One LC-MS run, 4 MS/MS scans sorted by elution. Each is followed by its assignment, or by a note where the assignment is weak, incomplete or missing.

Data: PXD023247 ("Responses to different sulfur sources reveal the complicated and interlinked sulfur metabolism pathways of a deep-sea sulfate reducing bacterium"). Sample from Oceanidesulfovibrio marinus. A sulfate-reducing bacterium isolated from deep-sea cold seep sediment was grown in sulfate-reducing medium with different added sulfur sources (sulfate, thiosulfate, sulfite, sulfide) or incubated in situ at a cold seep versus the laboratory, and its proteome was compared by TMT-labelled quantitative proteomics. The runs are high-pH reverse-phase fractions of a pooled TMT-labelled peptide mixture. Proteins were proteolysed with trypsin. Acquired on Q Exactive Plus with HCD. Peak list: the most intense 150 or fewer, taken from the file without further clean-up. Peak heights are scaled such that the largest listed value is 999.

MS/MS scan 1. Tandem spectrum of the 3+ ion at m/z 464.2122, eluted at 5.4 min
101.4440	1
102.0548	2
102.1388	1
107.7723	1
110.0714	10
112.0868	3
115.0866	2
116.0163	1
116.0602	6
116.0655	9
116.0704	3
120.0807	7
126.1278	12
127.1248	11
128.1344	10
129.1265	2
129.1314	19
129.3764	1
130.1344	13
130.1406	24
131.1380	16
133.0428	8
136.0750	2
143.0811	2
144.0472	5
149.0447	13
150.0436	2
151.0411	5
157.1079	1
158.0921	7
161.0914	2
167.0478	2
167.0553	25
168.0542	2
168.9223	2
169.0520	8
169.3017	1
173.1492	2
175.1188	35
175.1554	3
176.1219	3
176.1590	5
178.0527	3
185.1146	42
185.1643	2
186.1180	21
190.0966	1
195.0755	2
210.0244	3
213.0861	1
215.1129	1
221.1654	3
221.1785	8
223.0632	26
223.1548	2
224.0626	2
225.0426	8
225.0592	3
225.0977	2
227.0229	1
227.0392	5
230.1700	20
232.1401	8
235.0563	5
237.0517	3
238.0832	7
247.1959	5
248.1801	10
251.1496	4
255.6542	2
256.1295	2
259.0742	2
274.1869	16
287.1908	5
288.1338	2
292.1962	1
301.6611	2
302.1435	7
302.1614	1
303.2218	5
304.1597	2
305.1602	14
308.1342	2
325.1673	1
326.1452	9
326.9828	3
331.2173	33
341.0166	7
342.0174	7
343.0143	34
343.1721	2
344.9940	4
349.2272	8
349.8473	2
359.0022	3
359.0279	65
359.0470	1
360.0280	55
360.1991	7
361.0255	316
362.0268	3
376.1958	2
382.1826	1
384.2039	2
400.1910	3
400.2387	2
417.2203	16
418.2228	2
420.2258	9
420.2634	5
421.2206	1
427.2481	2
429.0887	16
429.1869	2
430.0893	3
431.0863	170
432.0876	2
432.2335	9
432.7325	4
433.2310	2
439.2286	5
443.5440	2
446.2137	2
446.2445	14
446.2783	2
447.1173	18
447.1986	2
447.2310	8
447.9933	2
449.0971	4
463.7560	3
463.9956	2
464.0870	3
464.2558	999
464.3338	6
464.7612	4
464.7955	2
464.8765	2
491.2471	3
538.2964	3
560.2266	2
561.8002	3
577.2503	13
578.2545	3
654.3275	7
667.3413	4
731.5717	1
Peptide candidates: {"TSHLVEM(ox)C(cam)GQGR": "strong"}
Assigned peaks: 175.1188 is y1, 232.1401 is y2, 360.1991 is y3, 417.2203 is y4, 577.2503 is y5, 326.1452 is b3, 439.2286 is b4, 538.2964 is b5, 667.3413 is b6, 157.1079 is y1-H2O, 158.0921 is y1-NH3, 215.1129 is y2-NH3, 343.1721 is y3-NH3, 400.1910 is y4-NH3, 560.2266 is y5-NH3, 308.1342 is b3-H2O, 421.2206 is b4-H2O, 325.1673 is b6-H2O(2+), 161.0914 is a2, 102.0548 is imm(E), 110.0714 is imm(H), 112.0868 is imm(R-NH3), 133.0428 is imm(C(cam)), 126.1278 is tag reporter, 127.1248 is tag reporter, 128.1344 is tag reporter, 129.1265 is tag reporter, 129.1314 is tag reporter, 130.1344 is tag reporter, 130.1406 is tag reporter, 131.1380 is tag reporter, 176.1219 is y1 iso1, 418.2228 is y4 iso1, 578.2545 is y5 iso1

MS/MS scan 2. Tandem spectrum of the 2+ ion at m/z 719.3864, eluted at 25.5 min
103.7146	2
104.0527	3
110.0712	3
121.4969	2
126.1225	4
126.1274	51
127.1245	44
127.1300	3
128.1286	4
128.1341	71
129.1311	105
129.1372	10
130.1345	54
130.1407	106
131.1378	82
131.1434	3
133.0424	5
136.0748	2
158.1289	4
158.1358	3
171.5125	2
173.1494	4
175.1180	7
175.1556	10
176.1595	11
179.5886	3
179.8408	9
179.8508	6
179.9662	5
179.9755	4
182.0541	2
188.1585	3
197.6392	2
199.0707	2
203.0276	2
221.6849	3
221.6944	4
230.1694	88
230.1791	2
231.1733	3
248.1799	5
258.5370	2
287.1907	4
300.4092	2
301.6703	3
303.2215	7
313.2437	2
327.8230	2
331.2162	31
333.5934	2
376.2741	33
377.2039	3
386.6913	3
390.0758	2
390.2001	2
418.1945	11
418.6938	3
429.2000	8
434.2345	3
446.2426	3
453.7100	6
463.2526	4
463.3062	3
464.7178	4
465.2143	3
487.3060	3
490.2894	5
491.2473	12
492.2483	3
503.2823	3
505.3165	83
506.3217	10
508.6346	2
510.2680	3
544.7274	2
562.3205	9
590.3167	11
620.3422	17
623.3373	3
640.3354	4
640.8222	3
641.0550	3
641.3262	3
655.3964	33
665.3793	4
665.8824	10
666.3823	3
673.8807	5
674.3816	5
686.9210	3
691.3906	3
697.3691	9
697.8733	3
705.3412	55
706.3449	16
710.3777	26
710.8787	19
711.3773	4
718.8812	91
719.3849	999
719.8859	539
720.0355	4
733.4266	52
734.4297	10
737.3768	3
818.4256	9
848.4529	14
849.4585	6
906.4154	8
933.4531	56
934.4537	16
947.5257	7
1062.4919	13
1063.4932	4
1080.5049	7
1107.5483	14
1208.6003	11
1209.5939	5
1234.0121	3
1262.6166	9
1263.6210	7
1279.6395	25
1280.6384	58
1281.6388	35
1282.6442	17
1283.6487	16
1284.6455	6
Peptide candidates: {"(tmt)-TC(cam)VDLDEK(tmt)": "very strong"}
Assigned peaks: 376.2741 is y1, 505.3165 is y2, 620.3422 is y3, 733.4266 is y4, 848.4529 is y5, 947.5257 is y6, 1107.5483 is y7, 331.2162 is b1, 491.2473 is b2, 590.3167 is b3, 705.3412 is b4, 818.4256 is b5, 933.4531 is b6, 1062.4919 is b7, 487.3060 is y2-H2O, 303.2215 is a1, 463.2526 is a2, 562.3205 is a3, 710.3777 is precursor-H2O(2+), 719.3849 is precursor(2+), 133.0424 is imm(C(cam)), 230.1694 is whole tag, 126.1225 is tag reporter, 126.1274 is tag reporter, 127.1245 is tag reporter, 127.1300 is tag reporter, 128.1286 is tag reporter, 128.1341 is tag reporter, 129.1311 is tag reporter, 129.1372 is tag reporter, 130.1345 is tag reporter, 130.1407 is tag reporter, 131.1378 is tag reporter, 131.1434 is tag reporter, 231.1733 is whole tag iso1, 492.2483 is b2 iso1, 506.3217 is y2 iso1, 706.3449 is b4 iso1, 710.8787 is precursor-H2O(2+) iso1, 711.3773 is precursor-H2O(2+) iso2, 719.8859 is precursor(2+) iso1, 734.4297 is y4 iso1, 849.4585 is y5 iso1, 934.4537 is b6 iso1, 1063.4932 is b7 iso1

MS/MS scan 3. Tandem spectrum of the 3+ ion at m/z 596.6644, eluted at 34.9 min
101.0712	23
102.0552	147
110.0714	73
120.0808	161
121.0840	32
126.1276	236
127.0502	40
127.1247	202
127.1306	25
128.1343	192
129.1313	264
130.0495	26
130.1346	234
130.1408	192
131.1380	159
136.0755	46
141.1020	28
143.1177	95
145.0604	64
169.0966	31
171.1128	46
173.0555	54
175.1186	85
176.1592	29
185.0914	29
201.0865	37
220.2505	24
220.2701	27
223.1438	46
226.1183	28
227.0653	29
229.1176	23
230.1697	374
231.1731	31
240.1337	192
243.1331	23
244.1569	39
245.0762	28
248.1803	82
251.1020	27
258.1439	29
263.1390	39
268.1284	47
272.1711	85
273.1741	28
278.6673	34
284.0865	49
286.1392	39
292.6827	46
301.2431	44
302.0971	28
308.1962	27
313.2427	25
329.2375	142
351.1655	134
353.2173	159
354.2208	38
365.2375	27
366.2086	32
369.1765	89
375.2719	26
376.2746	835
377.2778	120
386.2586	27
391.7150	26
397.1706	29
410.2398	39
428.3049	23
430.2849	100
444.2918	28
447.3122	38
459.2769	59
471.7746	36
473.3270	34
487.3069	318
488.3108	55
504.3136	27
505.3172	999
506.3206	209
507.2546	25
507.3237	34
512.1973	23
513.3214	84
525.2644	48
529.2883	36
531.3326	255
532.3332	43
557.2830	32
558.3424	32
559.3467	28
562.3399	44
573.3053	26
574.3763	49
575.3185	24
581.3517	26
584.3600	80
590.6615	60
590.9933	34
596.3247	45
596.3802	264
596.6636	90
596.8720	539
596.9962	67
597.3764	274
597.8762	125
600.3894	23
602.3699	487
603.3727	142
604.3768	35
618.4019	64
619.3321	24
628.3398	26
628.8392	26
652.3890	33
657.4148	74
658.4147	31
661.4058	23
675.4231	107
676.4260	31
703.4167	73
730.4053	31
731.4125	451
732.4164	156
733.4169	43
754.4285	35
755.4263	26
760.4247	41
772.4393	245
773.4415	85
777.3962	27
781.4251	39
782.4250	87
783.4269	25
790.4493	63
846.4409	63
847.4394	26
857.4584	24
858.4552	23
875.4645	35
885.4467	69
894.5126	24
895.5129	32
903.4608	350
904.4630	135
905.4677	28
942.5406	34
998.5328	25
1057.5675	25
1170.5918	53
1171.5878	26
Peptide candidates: {"(tmt)-VTTAEN(-nh3)GLDGLEK(tmt)": "moderate"}
Assigned peaks: 376.2746 is y1, 505.3172 is y2, 618.4019 is y3, 675.4231 is y4, 790.4493 is y5, 1057.5675 is y8, 529.2883 is y8(2+), 329.2375 is b1, 430.2849 is b2, 531.3326 is b3, 602.3699 is b4, 731.4125 is b5, 885.4467 is b7, 998.5328 is b8, 1170.5918 is b10, 487.3069 is y2-H2O, 244.1569 is y2-H2O(2+), 600.3894 is y3-H2O, 657.4148 is y4-H2O, 772.4393 is y5-H2O, 942.5406 is y7-H2O, 471.7746 is y7-H2O(2+), 513.3214 is b3-H2O, 584.3600 is b4-H2O, 301.2431 is a1, 574.3763 is a4, 703.4167 is a5, 857.4584 is a7, 590.6615 is precursor-H2O(3+), 596.6636 is precursor(3+), 143.1177 is internal GL-CO, 145.0604 is internal DG-CO, 171.1128 is internal GL, 173.0555 is internal DG, 201.0865 is internal AE, 227.0653 is internal EN(-nh3), 229.1176 is internal LD, 243.1331 is internal LE, 268.1284 is internal N(-nh3)GL, 284.0865 is internal EN(-nh3)G, 286.1392 is internal GLD, 397.1706 is internal EN(-nh3)GL, 102.0552 is imm(E), 230.1697 is whole tag, 126.1276 is tag reporter, 127.1247 is tag reporter, 127.1306 is tag reporter, 128.1343 is tag reporter, 129.1313 is tag reporter, 130.1346 is tag reporter, 130.1408 is tag reporter, 131.1380 is tag reporter, 231.1731 is whole tag iso1, 377.2778 is y1 iso1, 488.3108 is y2-H2O iso1, 506.3206 is y2 iso1, 507.3237 is y2 iso2, 532.3332 is b3 iso1, 590.9933 is precursor-H2O(3+) iso1, 596.9962 is precursor(3+) iso1, 603.3727 is b4 iso1, 604.3768 is b4 iso2, 658.4147 is y4-H2O iso1, 676.4260 is y4 iso1, 732.4164 is b5 iso1, 733.4169 is b5 iso2, 773.4415 is y5-H2O iso1, 858.4552 is a7 iso1, 1171.5878 is b10 iso1

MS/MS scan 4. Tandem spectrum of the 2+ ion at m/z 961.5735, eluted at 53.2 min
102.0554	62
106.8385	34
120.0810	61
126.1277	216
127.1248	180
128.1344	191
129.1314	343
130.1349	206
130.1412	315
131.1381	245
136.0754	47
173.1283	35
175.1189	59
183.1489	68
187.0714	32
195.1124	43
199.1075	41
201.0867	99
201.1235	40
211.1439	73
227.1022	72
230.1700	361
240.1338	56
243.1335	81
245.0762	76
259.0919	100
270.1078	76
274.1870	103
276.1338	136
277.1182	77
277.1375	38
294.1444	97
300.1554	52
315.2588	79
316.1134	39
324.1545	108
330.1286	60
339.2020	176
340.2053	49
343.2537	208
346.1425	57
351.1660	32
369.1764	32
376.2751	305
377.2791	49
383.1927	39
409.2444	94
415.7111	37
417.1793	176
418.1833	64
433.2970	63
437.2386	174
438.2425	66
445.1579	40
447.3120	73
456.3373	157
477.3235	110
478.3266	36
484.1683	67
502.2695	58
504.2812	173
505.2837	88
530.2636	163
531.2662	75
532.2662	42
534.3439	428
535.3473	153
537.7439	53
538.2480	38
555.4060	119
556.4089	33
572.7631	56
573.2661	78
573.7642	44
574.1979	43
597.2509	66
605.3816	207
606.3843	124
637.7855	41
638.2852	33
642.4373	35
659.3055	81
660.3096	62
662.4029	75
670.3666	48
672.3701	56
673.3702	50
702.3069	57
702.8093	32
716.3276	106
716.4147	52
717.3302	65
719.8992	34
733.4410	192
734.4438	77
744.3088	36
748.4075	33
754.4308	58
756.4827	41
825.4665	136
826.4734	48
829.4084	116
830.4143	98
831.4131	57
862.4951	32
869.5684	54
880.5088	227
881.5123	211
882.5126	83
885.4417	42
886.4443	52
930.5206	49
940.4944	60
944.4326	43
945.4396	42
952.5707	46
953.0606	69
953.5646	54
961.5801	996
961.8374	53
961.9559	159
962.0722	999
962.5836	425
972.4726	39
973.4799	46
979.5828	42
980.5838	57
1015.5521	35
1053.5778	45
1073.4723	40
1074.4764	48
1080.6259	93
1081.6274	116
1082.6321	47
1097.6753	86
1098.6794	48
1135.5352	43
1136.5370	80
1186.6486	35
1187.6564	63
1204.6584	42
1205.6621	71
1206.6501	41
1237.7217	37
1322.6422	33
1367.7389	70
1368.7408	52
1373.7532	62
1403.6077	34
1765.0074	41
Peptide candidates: {"(tmt)-IIVSNLLDAGYTGK(tmt)": "very strong"}
Assigned peaks: 376.2751 is y1, 433.2970 is y2, 534.3439 is y3, 754.4308 is y5, 825.4665 is y6, 940.4944 is y7, 1053.5778 is y8, 1367.7389 is y11, 343.2537 is b1, 456.3373 is b2, 555.4060 is b3, 642.4373 is b4, 756.4827 is b5, 869.5684 is b6, 1097.6753 is b8, 315.2588 is a1, 952.5707 is precursor-H2O(2+), 953.0606 is precursor-NH3(2+), 300.1554 is internal LDA, 136.0754 is imm(Y), 230.1700 is whole tag, 126.1277 is tag reporter, 127.1248 is tag reporter, 128.1344 is tag reporter, 129.1314 is tag reporter, 130.1349 is tag reporter, 130.1412 is tag reporter, 131.1381 is tag reporter, 377.2791 is y1 iso1, 535.3473 is y3 iso1, 556.4089 is b3 iso1, 826.4734 is y6 iso1, 953.5646 is precursor-NH3(2+) iso1, 1098.6794 is b8 iso1, 1368.7408 is y11 iso1